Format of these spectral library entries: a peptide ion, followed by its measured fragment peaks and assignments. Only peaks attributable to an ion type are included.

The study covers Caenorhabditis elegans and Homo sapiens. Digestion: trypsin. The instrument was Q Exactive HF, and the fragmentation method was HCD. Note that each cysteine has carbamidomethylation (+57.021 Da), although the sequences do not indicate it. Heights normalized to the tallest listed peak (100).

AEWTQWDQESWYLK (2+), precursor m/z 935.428
(129.10, 6%) "y1-H2O"
(130.09, 7%) "y1-NH3"
(136.08, 5%) "Imm-Y"
(147.11, 14%) "y1"
(159.09, 100%) "Imm-W"
(173.09, 12%) "a2"
(201.09, 17%) "b2"
(212.10, 3%) "internal TQ-H2O"
(230.11, 10%) "internal TQ"
(240.10, 1%) "internal QE-H2O"
(242.19, 2%) "y2-H2O"
(244.09, 3%) "internal DQ"
(258.11, 4%) "internal QE"
(260.14, 5%) "internal WT-CO"
(260.20, 15%) "y2"
(270.13, 7%) "internal WT-H2O"
(274.12, 5%) "internal SW"
(287.15, 3%) "internal QW-CO"
(288.13, 11%) "internal WT"
(315.14, 2%) "internal QW"
(322.15, 2%) "internal WY-CO"
(327.13, 2%) "internal QES-H2O"
(345.14, 1%) "internal QES"
(350.15, 3%) "internal WY"
(369.15, 2%) "b3-H2O"
(373.13, 4%) "internal DQE"
(385.15, 3%) "internal ESW-H2O"
(387.17, 10%) "b3"
(398.18, 6%) "internal WTQ-H2O"
(403.16, 2%) "internal ESW"
(416.19, 5%) "internal WTQ"
(423.26, 17%) "y3"
(430.17, 4%) "internal QWD"
(437.18, 5%) "internal SWY"
(470.20, 6%) "b4-H2O"
(488.21, 8%) "b4"
(531.22, 2%) "internal TQWD"
(559.21, 3%) "internal WDQE"
(598.27, 2%) "b5-H2O"
(609.34, 9%) "y4"
(616.27, 2%) "b5"
(682.82, 2%) "y10-H2O++"
(683.32, 3%) "y10-H2O++ iso1"
(696.37, 13%) "y5"
(825.42, 6%) "y6"
(953.48, 6%) "y7"
(1051.48, 2%) "y8-NH3"
(1068.50, 14%) "y8"
(1236.56, 1%) "y9-H2O"
(1237.55, 1%) "y9-NH3"
(1254.58, 17%) "y9"
(1364.63, 2%) "y10-H2O"
(1365.61, 5%) "y10-NH3"
(1382.63, 5%) "y10"
(1483.69, 6%) "y11"
Confidence in the match: 99%

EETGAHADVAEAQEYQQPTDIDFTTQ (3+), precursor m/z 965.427
(199.11, 10%) "internal PT"
(200.10, 20%) "internal AQ"
(201.09, 10%) "internal AE"
(203.10, 7%) "internal TT"
(230.11, 18%) "y2-H2O"
(231.10, 15%) "a2"
(240.10, 16%) "internal QE-H2O"
(241.08, 11%) "b2-H2O"
(248.12, 100%) "y2"
(257.12, 15%) "internal QQ"
(258.11, 18%) "internal QE"
(292.13, 30%) "internal YQ"
(296.12, 16%) "internal PTD-H2O"
(314.13, 57%) "internal PTD"
(329.15, 17%) "internal EAQ"
(331.16, 7%) "y3-H2O"
(344.15, 6%) "internal DID"
(349.17, 12%) "y3"
(420.19, 11%) "internal YQQ"
(491.22, 8%) "b10++"
(496.24, 10%) "y4"
(542.25, 58%) "internal PTDID"
(546.73, 7%) "b11-H2O++"
(549.23, 7%) "internal QEYQ"
(555.74, 19%) "b11++"
(591.26, 11%) "b12++"
(625.26, 16%) "b6"
(655.28, 9%) "b13++"
(689.31, 18%) "internal PTDIDF"
(696.30, 15%) "b7"
(719.81, 18%) "b14++"
(793.31, 14%) "b8-H2O"
(811.32, 25%) "b8"
(882.39, 9%) "a9"
(892.38, 17%) "b9-H2O"
(910.39, 33%) "b9"
(963.42, 13%) "b10-H2O"
(981.43, 37%) "b10"
(1037.48, 20%) "y9"
(1092.46, 17%) "b11-H2O"
(1110.47, 49%) "b11"
(1163.49, 12%) "b12-H2O"
(1181.50, 46%) "b12"
(1291.56, 8%) "b13-H2O"
(1309.56, 32%) "b13"
(1438.61, 39%) "b14"
(1601.67, 20%) "b15"
(1729.74, 19%) "b16"
(1857.79, 35%) "b17"
Confidence in the match: 99%